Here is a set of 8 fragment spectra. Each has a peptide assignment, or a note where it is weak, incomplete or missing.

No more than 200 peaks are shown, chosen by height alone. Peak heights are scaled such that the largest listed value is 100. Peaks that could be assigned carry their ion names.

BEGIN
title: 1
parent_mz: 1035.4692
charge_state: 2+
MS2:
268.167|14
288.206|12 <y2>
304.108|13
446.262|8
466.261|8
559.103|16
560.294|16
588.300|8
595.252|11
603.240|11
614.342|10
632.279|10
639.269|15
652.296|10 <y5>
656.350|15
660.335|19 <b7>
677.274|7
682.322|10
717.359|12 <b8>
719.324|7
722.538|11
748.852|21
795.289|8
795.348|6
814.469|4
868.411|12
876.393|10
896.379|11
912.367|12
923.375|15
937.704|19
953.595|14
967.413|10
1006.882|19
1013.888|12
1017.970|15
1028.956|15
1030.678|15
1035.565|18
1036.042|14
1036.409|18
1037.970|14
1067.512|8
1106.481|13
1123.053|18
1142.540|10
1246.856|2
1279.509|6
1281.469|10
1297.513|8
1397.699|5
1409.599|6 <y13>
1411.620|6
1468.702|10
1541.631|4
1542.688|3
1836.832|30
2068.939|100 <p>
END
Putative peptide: FSPIGGTGPSSDAGWGC(cam)M(ox)LR via the M+1 peak
Assignment confidence: 0.60
Alternative assignments: none

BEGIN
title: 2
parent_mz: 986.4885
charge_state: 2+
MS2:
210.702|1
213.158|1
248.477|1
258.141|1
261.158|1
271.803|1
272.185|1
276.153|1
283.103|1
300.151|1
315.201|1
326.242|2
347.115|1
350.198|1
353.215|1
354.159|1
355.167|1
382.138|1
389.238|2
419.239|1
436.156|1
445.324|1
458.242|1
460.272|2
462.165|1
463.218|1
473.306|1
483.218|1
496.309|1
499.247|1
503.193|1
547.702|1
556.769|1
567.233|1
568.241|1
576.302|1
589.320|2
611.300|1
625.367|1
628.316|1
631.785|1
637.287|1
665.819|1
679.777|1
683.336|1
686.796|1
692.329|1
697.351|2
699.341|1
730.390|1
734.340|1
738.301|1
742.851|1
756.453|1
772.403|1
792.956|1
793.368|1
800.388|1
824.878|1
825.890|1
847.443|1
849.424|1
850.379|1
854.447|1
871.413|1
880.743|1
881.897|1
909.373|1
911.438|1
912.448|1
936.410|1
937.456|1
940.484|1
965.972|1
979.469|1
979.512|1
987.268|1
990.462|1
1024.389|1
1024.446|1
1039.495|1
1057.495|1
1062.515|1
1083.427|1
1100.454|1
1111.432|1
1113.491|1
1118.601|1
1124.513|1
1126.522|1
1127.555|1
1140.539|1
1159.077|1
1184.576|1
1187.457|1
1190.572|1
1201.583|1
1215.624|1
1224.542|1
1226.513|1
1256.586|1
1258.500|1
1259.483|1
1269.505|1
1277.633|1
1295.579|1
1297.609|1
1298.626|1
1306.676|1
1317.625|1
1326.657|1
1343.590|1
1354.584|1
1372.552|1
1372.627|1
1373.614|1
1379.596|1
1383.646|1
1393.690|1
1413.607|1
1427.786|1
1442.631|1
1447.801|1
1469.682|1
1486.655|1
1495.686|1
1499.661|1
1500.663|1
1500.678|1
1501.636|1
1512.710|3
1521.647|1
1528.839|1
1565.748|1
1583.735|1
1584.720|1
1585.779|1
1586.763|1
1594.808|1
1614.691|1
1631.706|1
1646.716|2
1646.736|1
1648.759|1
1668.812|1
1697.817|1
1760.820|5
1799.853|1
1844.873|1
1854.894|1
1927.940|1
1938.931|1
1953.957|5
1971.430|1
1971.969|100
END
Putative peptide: not identified

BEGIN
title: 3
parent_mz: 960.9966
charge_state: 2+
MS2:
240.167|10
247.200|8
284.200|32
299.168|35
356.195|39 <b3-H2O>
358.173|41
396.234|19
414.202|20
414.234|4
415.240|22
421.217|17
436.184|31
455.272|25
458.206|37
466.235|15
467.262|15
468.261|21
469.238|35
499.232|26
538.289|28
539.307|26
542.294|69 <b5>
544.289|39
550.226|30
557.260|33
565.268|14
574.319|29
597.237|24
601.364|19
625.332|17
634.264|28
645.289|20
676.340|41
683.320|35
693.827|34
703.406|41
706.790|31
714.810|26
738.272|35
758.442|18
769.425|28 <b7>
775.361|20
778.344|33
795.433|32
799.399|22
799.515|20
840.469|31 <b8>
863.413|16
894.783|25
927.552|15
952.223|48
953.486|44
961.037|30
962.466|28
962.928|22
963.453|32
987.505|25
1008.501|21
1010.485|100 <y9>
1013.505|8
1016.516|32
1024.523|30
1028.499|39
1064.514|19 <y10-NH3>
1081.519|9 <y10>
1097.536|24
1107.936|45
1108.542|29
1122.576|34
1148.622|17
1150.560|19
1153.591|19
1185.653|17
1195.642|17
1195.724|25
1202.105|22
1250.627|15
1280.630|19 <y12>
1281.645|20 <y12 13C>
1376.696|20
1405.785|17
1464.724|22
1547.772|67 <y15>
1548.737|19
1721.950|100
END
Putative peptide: (+26)-ISFPAVQAAPSFSNSFPK
Assignment confidence: 0.40
Alternative assignments: none

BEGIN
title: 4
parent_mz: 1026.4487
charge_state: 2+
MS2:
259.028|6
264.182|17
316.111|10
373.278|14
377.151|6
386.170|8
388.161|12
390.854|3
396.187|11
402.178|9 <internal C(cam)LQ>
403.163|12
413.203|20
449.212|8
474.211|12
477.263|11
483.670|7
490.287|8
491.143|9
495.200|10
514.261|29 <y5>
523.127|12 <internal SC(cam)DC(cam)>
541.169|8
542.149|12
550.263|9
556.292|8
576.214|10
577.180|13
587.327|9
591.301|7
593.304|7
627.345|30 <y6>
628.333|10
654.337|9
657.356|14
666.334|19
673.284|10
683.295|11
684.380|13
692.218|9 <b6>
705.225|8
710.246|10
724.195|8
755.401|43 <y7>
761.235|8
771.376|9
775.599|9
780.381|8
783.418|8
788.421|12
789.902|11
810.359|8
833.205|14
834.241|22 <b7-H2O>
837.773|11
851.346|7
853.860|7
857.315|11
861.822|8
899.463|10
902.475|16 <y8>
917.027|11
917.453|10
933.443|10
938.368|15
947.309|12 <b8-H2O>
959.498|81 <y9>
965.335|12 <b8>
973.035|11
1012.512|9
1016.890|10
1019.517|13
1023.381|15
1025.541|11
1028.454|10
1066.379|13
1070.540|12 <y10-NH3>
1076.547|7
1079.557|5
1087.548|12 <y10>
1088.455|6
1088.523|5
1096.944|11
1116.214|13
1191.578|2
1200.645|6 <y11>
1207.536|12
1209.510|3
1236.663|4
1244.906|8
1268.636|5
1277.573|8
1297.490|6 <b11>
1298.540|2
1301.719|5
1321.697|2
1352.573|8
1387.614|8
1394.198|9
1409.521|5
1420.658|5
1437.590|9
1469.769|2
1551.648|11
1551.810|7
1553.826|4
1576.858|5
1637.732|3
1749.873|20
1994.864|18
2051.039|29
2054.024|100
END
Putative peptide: EAESC(cam)DC(cam)LQGFQLTHSLG
Assignment confidence: 0.90
Alternative assignments: none
Share of listed intensity explained: 24% | Cleavages seen: 8 of 17 | Residues the ladder does not order: E1-D6, T14-G18

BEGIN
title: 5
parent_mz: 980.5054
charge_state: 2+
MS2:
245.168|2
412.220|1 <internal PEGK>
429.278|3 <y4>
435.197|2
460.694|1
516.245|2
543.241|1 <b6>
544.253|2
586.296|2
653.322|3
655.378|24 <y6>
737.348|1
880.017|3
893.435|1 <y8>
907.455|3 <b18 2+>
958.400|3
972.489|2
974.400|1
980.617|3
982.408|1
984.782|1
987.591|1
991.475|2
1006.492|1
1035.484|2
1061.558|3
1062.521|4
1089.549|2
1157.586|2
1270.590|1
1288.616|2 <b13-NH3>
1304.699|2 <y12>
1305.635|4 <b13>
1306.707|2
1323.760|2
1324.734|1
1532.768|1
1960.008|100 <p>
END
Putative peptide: DAGEGLLAVQITDPEGKPK with a sodium ion in place of a proton (+21.982 Da) (unlocalised)
Assignment confidence: 0.40
Alternative assignments: none

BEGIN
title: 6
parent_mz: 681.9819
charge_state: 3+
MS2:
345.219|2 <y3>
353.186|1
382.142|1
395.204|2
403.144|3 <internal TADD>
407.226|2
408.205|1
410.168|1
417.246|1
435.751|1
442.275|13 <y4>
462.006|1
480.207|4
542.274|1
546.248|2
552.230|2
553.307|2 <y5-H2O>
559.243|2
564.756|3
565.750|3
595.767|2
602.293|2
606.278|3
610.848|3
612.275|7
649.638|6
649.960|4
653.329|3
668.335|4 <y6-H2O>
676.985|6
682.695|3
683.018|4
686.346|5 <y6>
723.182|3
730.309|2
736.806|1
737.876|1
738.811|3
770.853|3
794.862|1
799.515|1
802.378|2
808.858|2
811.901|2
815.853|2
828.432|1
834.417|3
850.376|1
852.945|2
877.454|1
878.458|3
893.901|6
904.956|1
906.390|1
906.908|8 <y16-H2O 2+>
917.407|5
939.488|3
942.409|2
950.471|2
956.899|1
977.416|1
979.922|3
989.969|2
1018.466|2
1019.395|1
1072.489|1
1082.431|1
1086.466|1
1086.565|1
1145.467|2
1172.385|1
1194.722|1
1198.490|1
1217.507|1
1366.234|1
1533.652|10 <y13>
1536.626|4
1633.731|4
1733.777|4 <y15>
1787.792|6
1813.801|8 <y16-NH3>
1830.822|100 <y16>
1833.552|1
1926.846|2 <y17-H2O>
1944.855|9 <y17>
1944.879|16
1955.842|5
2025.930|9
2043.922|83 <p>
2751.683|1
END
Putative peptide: VNPTVFFDITADDEPLGR, carrying a calcium ion in place of two protons (+37.947 Da) at an undetermined site
Assignment confidence: 0.40
Alternative assignments: none

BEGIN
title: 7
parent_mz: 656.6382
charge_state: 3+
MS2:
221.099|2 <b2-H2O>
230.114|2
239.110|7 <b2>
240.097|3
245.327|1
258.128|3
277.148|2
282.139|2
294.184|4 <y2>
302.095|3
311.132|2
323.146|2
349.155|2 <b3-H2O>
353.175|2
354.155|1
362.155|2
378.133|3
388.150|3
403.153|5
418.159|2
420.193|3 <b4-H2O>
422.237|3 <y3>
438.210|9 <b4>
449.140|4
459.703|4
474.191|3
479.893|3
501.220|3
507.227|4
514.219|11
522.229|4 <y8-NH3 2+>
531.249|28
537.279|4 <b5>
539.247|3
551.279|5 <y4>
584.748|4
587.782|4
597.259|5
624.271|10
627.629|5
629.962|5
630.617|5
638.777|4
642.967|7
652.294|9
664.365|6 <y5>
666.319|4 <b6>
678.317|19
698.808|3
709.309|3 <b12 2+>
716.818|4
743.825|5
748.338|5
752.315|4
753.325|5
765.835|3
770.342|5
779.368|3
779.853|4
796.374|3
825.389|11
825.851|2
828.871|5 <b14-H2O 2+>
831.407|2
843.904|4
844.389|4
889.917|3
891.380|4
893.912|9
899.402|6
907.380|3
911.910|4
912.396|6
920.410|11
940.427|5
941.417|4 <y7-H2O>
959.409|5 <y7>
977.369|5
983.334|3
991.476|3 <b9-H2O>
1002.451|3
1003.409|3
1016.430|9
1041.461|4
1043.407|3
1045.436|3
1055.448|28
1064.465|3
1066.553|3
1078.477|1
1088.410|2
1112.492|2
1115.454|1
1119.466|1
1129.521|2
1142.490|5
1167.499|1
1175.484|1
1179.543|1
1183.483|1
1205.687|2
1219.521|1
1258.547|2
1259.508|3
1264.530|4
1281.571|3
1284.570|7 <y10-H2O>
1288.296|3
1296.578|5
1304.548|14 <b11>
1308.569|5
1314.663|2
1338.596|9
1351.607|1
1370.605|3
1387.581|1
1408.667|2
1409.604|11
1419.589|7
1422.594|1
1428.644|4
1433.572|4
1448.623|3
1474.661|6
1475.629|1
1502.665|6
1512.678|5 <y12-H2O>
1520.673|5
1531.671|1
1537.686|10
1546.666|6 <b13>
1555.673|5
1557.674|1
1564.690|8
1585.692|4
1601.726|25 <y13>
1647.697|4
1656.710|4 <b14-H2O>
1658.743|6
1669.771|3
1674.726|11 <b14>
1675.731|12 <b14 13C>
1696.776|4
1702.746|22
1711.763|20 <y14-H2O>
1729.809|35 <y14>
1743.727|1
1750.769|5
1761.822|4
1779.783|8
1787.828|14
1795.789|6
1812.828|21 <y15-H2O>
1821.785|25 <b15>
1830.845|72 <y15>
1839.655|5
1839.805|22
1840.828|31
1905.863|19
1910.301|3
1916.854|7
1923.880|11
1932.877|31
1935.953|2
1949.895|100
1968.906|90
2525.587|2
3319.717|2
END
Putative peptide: HTQAVEELTEQLEQFK and a calcium ion in place of two protons (+37.947 Da), position not fixed by the fragments
Assignment confidence: 0.90
Alternative assignments: none
Protein's organism: Mus musculus

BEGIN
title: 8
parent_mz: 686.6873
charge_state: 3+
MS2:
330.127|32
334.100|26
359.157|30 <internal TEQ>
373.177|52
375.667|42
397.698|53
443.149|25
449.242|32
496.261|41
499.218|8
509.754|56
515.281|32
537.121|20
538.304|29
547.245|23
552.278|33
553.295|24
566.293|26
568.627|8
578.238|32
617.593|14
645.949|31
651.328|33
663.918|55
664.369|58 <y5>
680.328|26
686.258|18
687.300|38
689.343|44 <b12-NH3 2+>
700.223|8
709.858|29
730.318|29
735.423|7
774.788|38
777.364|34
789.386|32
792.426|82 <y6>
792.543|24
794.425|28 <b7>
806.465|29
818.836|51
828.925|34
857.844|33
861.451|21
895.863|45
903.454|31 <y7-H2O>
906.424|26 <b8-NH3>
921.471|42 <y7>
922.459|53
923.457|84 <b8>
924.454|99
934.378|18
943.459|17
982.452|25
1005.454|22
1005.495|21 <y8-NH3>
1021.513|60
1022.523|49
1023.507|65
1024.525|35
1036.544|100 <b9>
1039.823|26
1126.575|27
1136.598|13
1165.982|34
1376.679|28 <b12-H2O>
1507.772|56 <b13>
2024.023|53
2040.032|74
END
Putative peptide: KHTQAVEELTEQLEQFK
Assignment confidence: 0.90
Alternative assignments: none
Share of listed intensity explained: 25% | Cleavages seen: 7 of 16 | Protein's organism: Mus musculus | Residues the ladder does not order: K1-E7, E14-K17

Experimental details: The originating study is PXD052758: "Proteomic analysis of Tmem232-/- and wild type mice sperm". Derived from Mus musculus. Proteolysis: trypsin. Tandem mass spectra were obtained on timsTOF Pro. These are deconvoluted peaks, so an ion of higher charge, the precursor included, can appear at its 1+ m/z.